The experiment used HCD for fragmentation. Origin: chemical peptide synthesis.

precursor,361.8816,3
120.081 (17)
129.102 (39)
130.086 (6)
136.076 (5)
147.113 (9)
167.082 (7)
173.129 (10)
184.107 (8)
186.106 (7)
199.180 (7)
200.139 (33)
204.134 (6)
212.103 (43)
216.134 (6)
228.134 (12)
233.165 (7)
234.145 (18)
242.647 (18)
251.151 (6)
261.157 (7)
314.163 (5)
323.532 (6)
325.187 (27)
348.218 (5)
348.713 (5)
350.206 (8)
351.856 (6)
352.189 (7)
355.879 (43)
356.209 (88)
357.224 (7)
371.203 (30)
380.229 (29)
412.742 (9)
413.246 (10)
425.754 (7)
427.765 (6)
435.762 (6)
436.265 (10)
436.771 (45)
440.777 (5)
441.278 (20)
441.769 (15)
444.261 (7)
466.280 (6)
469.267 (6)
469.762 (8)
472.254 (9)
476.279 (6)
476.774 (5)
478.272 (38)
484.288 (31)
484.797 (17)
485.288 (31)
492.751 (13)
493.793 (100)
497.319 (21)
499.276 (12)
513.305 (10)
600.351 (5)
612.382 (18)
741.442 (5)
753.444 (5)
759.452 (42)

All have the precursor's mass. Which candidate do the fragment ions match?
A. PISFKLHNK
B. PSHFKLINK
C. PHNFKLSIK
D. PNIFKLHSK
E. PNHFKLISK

Option D.

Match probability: 0.99
Assigned peaks: 120.081 is imm(F), 129.102 is y1-H2O, 130.086 is y1-NH3, 147.113 is y1, 184.107 is a2, 186.106 is y3++, 200.139 is int NI-CO, 212.103 is b2, 216.134 is y2-H2O, 228.134 is int NI, 234.145 is y2, 242.647 is y4++, 251.151 is int LH, 325.187 is b3, 348.218 is b6-H2O++, 355.879 is precursor-H2O+++, 356.209 is precursor-NH3+++, 357.224 is b6++, 371.203 is y3, 380.229 is y6++, 425.754 is b7++, 427.765 is y7-H2O++, 436.771 is y7++, 444.261 is a4, 466.280 is y4-H2O, 469.267 is b8++, 472.254 is b4, 484.288 is y4, 493.793 is y8++, 600.351 is b5, 612.382 is y5, 741.442 is y6-H2O, 759.452 is y6